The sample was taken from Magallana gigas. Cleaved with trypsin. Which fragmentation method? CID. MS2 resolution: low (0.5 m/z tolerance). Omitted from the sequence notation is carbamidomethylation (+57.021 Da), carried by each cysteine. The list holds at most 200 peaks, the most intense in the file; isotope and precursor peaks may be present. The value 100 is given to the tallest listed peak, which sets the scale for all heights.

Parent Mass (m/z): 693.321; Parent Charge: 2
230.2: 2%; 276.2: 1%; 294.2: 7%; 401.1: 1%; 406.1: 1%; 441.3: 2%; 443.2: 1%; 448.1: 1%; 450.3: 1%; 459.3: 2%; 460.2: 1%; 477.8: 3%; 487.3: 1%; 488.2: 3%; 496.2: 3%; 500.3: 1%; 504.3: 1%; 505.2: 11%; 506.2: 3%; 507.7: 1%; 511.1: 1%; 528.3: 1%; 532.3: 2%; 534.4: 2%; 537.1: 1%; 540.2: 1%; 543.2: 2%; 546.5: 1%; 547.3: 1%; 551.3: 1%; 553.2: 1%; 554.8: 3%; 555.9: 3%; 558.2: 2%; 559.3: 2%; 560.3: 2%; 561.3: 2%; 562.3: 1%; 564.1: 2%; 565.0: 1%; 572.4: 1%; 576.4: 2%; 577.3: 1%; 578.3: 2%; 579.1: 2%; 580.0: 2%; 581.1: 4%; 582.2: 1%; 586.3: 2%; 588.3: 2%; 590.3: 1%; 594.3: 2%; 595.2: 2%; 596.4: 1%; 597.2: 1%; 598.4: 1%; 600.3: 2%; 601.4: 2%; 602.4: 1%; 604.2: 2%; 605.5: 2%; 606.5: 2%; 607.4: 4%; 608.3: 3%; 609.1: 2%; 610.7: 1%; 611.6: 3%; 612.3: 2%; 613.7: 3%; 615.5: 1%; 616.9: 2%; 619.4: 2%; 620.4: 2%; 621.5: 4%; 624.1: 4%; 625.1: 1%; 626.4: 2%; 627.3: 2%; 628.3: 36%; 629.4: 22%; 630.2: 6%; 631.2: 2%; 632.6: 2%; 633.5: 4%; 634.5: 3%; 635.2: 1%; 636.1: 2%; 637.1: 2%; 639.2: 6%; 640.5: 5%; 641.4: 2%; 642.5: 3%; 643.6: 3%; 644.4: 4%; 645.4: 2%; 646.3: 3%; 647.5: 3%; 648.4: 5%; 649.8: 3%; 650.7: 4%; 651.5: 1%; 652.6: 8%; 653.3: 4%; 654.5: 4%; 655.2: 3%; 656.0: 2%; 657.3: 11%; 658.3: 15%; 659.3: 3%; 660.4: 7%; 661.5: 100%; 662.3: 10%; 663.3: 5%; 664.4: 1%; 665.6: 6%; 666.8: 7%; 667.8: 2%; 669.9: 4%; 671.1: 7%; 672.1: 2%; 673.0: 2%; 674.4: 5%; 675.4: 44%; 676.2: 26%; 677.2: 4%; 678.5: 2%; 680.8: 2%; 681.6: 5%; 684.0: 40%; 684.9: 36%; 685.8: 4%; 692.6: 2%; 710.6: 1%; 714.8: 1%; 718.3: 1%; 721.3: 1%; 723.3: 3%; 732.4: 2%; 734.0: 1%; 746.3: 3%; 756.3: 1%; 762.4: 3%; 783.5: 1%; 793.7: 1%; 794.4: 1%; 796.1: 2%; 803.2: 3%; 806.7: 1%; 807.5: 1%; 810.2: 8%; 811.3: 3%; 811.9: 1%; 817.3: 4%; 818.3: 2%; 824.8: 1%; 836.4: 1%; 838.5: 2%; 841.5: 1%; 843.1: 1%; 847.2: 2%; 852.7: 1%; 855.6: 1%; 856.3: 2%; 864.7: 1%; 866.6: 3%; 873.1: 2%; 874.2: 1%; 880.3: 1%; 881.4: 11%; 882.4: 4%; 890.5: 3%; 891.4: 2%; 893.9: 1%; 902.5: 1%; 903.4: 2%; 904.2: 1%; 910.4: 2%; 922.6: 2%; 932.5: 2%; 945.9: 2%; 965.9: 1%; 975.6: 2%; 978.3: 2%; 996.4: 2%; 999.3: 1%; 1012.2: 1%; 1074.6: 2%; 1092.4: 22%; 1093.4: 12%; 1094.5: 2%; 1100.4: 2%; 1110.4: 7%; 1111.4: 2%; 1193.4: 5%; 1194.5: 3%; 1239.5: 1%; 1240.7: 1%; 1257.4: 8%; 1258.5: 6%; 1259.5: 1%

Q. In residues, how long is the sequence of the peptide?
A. The peptide has 12 residues.

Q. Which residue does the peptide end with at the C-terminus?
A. K (lysine).

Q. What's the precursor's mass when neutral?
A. The expression (m/z − 1.00728) × 2 evaluates to 1384.627 Da.

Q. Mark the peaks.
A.
  294.2 y2
  496.2 y4
  723.3 y6
  810.2 y7
  881.4 y8
  996.4 y9
  1110.4 y10
  1257.4 y11
  505.2 b4
  663.3 b6
  762.4 b7
  890.5 b8
  1092.4 b10
  488.2 b4-NH3
  559.3 b5-NH3
  646.3 b6-NH3
  684.0 precursor-H2O^2
  506.2 b4 13C
  664.4 b6 13C
  811.3 y7 13C
  882.4 y8 13C
  891.4 b8 13C
  1093.4 b10 13C
  1111.4 y10 13C
  1258.5 y11 13C

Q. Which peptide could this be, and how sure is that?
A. KFNDASVQSDM[Oxidation]K
ID confidence: very high, 99%

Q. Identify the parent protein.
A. 71kDa heat shock connate protein (hsp70, Q9XZJ2), residues 79 to 90; it is shared, with other genes numbering 3.

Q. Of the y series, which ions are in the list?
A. y2, y4, y6, y7, y8, y9, y10 and y11.